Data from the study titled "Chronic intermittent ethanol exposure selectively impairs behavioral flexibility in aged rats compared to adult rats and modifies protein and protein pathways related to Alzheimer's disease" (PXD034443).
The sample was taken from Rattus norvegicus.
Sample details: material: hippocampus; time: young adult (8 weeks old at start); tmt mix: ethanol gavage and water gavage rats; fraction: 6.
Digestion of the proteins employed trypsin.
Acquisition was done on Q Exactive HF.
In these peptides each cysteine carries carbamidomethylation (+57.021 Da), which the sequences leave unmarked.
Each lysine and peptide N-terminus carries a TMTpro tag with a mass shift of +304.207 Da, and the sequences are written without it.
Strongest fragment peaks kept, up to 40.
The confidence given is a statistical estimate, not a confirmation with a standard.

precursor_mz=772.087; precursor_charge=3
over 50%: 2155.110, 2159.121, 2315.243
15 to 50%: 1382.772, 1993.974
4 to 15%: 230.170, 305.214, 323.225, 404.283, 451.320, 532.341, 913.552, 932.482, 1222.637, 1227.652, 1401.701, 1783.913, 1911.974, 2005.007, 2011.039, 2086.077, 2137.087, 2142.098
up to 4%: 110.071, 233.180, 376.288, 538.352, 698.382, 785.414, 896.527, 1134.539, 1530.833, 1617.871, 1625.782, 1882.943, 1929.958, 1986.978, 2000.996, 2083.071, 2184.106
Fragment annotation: 451.320 y1, 538.352 y2, 698.382 y3, 785.414 y4, 932.482 y5, 1134.539 y7, 1401.701 y10, 404.283 b1, 532.341 b2, 913.552 b5, 1382.772 b10, 896.527 b5-NH3, 376.288 a1, 305.214 cleaved tag
Proposed peptide: VQPQRPAVSDFSCSK (confident)
PTMs: only the fixed ones
Elemental formula: C88[13C]14H166N24[15N]4O30S
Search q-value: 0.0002
Source protein: Crystallin beta-gamma domain containing 3 (Crybg3, M0RDY6)
Protein positions: 418-432
Taxon: Rattus norvegicus